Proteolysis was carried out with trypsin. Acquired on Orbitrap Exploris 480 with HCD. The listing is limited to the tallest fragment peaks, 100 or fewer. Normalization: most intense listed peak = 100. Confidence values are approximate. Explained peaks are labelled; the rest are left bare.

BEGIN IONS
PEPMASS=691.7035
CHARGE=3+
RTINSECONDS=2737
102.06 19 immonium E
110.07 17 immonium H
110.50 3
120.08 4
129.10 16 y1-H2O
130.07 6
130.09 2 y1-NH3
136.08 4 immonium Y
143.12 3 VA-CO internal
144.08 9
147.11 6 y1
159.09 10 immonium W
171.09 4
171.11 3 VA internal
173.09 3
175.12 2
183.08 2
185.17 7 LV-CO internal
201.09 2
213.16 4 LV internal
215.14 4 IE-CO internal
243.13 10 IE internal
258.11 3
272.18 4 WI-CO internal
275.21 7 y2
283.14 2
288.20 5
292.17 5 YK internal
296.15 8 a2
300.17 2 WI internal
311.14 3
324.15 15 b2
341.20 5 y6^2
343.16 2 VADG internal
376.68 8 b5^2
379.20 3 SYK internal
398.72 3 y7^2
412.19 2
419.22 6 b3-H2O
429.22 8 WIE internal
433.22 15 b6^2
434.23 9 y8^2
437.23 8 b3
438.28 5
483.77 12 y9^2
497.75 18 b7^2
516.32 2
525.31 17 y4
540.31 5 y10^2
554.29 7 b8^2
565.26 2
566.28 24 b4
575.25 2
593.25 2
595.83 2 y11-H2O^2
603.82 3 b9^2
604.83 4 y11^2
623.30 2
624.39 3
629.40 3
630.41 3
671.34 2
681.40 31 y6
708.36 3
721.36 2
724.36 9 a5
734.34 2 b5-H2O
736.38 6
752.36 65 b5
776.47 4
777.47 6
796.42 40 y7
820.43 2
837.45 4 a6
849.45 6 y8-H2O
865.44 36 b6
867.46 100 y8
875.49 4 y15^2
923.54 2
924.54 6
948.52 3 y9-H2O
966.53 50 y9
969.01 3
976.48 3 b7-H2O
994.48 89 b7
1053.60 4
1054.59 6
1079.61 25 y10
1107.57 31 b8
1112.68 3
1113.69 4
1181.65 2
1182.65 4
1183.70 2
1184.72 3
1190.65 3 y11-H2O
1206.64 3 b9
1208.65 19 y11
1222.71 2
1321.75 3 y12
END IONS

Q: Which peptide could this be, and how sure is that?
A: {"HWIEWIELVADGVSYKK": 0.99}
Another precursor seems to contribute: EAGAEFFLLDLR/2 at m/z 690.87, with y1 = 175.12, b2 = 201.09, b3 = 258.11, y2 = 288.20, y4 = 516.32, y5 = 629.40, y6 = 776.47, y7 = 923.54